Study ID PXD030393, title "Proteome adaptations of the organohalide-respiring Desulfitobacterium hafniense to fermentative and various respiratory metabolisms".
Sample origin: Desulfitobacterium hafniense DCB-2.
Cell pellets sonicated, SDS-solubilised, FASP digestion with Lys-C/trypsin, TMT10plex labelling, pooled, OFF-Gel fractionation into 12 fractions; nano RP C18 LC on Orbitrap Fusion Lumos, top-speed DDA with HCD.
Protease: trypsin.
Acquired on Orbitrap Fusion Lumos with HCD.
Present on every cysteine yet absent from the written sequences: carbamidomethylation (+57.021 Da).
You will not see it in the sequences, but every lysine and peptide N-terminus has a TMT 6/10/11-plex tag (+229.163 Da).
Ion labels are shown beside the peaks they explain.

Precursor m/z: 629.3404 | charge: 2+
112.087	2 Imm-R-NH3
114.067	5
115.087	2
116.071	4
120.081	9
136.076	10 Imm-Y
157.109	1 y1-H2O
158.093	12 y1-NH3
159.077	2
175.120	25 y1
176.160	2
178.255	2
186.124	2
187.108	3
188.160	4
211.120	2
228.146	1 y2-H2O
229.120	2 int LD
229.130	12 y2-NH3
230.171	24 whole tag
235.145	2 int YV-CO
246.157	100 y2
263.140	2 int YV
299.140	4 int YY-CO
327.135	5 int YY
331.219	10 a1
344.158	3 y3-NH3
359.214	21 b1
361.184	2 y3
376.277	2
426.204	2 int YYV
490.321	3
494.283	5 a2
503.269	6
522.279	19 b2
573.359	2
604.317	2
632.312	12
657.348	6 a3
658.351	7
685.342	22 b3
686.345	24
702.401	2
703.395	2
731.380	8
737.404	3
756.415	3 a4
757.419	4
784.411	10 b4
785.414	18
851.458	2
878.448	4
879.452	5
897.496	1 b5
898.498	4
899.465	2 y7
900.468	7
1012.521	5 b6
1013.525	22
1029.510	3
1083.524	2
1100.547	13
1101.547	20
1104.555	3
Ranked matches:
1. EYYVLDAR - 0.99
Molecular formula: C55[13C]4H89N12[15N]O17
Calculated monoisotopic mass: 1256.6604 Da
Precursor mass error: +4.7 ppm
Explained intensity: 59%
Species: Desulfitobacterium hafniense
Observed mass: 1256.666 Da
Probable co-eluting peptide: ASDEVFIQEM(+15.99)NK (3+, m/z 629.00): y1 376.277, y2 490.321, b3 503.269, b4 632.312, b5 731.380, b6 878.448